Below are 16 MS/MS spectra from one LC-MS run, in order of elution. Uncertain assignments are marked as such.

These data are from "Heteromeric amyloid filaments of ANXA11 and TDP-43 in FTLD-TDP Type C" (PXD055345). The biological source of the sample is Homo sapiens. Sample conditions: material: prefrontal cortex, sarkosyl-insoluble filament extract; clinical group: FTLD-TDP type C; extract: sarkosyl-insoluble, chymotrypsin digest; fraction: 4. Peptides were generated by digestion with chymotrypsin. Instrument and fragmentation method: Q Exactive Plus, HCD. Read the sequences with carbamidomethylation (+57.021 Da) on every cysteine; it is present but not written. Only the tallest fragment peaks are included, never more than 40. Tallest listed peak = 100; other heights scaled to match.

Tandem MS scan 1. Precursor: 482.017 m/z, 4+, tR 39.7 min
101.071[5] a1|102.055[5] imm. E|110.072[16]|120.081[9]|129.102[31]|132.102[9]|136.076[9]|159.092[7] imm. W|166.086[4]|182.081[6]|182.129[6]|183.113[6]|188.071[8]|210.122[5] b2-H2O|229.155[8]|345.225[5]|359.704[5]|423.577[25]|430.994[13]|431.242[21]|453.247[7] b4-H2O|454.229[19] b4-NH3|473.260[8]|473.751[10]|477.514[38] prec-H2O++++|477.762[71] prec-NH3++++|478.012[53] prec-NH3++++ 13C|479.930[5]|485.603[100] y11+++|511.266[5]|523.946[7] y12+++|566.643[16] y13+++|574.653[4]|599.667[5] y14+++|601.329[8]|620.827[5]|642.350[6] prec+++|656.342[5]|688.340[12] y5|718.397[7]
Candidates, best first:
  QVKDNRVRQLPTREW (prob. 0.90)
Matched intensity: 60%
Cleavages seen: 5 of 14

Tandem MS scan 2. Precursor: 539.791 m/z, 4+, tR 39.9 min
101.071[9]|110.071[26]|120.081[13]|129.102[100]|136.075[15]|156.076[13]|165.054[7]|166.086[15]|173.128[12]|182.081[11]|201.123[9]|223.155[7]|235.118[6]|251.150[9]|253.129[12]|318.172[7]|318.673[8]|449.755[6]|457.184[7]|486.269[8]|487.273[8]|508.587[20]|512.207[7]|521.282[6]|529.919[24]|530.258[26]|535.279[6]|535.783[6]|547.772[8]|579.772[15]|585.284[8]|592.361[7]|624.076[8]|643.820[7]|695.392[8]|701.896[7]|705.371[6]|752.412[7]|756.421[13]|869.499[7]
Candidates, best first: no confident match

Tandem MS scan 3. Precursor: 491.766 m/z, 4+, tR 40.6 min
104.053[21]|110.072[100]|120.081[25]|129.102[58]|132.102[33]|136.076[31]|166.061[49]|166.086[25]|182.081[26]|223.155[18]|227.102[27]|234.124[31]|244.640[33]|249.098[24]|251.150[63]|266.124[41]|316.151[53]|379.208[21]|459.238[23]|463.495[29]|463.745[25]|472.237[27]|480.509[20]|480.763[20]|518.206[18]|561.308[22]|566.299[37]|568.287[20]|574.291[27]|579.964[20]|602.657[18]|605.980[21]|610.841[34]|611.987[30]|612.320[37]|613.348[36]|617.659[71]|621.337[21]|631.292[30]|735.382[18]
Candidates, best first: not identified

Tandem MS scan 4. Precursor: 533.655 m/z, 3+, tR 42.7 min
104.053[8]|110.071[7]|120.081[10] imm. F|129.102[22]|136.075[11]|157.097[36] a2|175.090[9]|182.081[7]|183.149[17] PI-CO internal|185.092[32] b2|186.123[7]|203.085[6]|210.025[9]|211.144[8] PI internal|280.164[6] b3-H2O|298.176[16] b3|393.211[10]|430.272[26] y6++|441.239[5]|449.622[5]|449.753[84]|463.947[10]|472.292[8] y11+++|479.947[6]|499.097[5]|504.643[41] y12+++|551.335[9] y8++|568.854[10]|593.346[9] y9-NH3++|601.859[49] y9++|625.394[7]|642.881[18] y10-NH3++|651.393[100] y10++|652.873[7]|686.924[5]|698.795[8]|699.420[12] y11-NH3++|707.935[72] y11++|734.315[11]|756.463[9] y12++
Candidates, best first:
  SPIVTLEPRRRKF (prob. 0.99)
Matched intensity: 65%
Cleavages seen: 6 of 12

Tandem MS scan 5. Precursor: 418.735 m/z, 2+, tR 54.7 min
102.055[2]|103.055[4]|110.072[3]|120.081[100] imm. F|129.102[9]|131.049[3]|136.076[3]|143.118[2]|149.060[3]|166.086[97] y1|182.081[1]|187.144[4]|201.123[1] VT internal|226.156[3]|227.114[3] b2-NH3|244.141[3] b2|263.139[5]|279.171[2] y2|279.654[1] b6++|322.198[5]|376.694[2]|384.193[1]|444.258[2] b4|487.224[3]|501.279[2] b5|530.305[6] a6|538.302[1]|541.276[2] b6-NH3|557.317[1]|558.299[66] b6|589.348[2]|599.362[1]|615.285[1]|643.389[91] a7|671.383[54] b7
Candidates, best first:
  SRVTGGIF (prob. 0.90)
Matched intensity: 88%
Cleavages seen: 5 of 7

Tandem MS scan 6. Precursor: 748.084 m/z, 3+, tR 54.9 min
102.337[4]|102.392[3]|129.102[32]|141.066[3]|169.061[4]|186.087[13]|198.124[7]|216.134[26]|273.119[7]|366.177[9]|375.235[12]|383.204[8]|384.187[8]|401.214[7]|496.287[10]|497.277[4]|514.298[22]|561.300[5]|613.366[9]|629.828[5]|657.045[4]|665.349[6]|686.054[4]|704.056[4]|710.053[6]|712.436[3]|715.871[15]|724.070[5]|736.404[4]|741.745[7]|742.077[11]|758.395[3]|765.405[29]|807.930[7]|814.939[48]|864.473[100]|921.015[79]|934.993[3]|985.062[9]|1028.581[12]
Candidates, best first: unknown

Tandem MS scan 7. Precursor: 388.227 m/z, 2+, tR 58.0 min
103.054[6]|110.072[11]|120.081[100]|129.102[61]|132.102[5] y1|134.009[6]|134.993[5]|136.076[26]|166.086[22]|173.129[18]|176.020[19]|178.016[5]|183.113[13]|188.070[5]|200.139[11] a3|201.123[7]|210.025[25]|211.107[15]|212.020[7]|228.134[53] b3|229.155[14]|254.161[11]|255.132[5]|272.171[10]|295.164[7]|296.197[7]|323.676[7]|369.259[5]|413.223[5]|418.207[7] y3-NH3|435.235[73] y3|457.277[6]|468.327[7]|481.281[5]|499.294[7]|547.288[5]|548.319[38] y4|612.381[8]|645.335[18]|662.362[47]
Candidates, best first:
  GGLLM(+15.99)RL (prob. 0.40)

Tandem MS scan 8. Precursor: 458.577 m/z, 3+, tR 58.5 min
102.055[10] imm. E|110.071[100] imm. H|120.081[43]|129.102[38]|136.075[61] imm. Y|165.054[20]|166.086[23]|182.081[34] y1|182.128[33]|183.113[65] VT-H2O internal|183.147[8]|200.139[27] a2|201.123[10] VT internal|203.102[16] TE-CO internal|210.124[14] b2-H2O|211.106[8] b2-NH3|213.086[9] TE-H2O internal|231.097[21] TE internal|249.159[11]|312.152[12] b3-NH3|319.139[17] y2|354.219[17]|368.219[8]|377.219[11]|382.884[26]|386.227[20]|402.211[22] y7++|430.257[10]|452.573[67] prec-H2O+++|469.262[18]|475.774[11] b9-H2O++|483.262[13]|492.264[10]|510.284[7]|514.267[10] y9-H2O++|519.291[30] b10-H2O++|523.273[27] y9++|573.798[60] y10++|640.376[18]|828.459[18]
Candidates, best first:
  QVTELGRIASHY (prob. 0.90)
Matched intensity: 64%
Cleavages seen: 5 of 11

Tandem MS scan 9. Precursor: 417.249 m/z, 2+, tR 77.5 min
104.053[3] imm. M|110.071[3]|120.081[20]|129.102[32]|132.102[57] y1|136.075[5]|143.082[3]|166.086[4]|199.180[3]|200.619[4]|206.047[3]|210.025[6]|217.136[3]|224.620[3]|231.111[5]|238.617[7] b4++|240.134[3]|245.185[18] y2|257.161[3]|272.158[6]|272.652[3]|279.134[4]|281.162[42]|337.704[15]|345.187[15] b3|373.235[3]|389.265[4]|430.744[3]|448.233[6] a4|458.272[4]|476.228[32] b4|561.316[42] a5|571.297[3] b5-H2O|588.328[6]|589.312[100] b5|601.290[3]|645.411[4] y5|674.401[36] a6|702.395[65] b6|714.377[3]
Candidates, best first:
  STRMILL (prob. 0.90)
Matched intensity: 66%
Cleavages seen: 5 of 6

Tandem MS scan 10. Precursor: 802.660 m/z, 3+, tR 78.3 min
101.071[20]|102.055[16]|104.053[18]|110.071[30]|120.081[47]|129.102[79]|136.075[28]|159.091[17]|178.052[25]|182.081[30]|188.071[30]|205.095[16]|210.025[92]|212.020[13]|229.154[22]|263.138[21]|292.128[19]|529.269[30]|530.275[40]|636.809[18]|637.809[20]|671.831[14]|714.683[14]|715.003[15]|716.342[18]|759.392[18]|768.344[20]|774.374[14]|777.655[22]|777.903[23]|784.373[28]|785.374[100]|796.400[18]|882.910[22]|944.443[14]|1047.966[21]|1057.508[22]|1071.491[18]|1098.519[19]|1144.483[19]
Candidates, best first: unknown

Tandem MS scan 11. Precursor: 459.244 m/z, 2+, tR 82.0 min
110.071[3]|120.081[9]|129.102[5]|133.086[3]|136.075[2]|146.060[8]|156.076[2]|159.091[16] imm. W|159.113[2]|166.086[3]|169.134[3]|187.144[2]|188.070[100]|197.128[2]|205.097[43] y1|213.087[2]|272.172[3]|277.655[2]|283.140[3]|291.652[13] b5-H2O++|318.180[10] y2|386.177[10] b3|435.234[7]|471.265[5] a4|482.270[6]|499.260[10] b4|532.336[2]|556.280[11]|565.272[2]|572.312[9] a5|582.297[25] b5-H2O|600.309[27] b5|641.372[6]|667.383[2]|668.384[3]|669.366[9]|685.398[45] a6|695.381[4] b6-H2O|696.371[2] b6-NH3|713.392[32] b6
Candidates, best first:
  RDNLTLW (prob. 0.85)
Matched intensity: 55%
Cleavages seen: 4 of 6

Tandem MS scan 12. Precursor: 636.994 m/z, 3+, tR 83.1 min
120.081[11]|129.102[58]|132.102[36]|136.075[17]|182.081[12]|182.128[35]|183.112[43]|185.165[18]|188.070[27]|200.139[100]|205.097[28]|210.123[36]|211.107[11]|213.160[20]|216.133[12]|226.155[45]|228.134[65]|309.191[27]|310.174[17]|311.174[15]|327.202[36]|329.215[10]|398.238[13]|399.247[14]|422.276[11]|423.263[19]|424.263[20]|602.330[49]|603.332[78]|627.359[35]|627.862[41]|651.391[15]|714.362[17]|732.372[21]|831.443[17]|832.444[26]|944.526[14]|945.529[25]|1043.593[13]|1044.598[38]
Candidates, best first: not identified

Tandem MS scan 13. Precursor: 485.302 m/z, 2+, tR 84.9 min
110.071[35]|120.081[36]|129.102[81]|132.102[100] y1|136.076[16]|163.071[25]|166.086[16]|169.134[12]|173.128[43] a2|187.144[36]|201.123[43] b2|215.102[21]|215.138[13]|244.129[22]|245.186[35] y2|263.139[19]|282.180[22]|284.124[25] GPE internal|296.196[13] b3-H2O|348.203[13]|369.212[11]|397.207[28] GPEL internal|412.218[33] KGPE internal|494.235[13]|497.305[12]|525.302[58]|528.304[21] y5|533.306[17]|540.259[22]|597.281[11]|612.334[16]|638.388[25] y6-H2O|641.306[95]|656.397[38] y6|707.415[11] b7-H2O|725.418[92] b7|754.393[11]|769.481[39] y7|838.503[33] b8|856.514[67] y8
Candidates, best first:
  ISIKGPELL (prob. 0.98)
Matched intensity: 51%
Cleavages seen: 6 of 8

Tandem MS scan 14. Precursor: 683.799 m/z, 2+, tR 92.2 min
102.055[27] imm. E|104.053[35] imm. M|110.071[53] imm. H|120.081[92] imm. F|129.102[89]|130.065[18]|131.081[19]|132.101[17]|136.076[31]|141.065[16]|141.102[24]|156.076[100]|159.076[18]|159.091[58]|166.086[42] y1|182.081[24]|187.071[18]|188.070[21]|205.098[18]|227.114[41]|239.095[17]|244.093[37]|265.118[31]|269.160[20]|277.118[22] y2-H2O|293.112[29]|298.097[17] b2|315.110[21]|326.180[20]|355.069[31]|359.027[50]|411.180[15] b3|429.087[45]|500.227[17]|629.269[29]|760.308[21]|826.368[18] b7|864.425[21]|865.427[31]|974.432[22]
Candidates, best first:
  CHLLGMNVM(+15.99)EF (prob. 0.60)
  CHLLGM(+15.99)NVMEF (prob. 0.05)

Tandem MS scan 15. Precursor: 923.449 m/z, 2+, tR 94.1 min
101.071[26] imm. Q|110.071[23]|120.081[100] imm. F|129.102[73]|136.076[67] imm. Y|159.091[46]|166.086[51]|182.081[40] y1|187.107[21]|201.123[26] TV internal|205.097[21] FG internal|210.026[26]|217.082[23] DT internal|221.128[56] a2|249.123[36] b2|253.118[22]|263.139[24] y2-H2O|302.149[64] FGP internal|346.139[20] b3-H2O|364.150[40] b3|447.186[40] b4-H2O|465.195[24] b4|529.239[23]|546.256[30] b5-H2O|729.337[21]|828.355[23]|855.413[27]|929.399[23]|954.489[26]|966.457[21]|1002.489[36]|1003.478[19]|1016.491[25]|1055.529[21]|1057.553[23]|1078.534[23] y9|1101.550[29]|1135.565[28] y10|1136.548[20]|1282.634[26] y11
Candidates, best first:
  TFDTVFGPESKQLDVY (prob. 0.90)
Matched intensity: 54%
Cleavages seen: 7 of 15

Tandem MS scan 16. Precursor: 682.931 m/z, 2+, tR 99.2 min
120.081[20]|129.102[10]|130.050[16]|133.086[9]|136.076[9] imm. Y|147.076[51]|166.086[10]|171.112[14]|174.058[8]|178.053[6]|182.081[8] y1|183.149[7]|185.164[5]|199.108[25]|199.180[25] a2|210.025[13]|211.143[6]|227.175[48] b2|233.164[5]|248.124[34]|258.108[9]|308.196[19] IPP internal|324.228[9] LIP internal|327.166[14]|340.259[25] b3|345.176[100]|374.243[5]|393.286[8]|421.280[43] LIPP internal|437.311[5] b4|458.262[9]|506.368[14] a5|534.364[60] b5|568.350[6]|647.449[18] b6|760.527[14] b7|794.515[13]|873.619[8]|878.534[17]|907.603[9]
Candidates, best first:
  LLIPPILNPIVY (prob. 0.85)
  PLLLPLLILCTV (prob. 0.05)
Matched intensity: 41%
Cleavages seen: 7 of 11